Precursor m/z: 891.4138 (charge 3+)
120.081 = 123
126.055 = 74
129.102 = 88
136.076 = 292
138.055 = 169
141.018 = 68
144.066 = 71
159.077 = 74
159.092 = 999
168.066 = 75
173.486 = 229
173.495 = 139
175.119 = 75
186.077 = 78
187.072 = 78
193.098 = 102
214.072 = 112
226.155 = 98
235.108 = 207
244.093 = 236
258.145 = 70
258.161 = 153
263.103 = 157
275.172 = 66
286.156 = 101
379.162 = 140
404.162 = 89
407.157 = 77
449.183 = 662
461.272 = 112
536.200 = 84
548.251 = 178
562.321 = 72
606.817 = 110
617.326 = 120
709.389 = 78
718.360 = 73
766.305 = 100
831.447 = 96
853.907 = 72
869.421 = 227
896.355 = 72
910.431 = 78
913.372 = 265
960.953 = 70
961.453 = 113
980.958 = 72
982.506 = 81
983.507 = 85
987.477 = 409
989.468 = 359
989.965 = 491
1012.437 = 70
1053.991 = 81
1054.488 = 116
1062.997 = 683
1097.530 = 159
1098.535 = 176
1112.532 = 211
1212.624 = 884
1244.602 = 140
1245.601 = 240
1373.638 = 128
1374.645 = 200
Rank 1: DFWVFGTNYTNDPKPGTDEALER (0.90)
Formula: C120H170N30O40
Mass error: +0.2 ppm
Matched intensity: 63%
Bonds covered: 10 of 22
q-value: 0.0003
Measured neutral mass: 2671.220 Da
Order taken from the database: D1-F2, N8-D12, P13-K14, P15-D18, E19-E22
Assignments:
* 120.081 = imm F
* 136.076 = imm Y
* 159.077 = int(GT)
* 159.092 = imm W
* 175.119 = y1+
* 226.155 = int(PK)
* 235.108 = a2+
* 258.161 = int(WV-CO)
* 263.103 = b2+
* 286.156 = int(WV)
* 379.162 = int(TNY)
* 449.183 = b3+
* 548.251 = b4+
* 606.817 = y11++
* 617.326 = y5+
* 910.431 = y16++
* 960.953 = y17++
* 961.453 = y17++ isotope
* 980.958 = y18-NH3++
* 987.477 = y9+
* 989.468 = y18++
* 989.965 = y18++ isotope
* 1053.991 = y19-H2O++
* 1054.488 = y19-NH3++
* 1062.997 = y19++
* 1098.535 = y10-NH3+
* 1112.532 = y20++
* 1212.624 = y11+
Likely also present: DAGYEFDIC(cam)FTSVQK, charge 2, m/z 890.40; its peaks: b2+ 187.072, b3+ 244.093, y2+ 275.172, b4+ 407.157, y4+ 461.272, b5+ 536.200, y5+ 562.321, y6+ 709.389, y7+ 869.421, y8+ 982.506, y9+ 1097.530, y10+ 1244.602, y11+ 1373.638

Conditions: The digestion used trypsin. Spectra were recorded on Orbitrap Fusion using HCD fragmentation.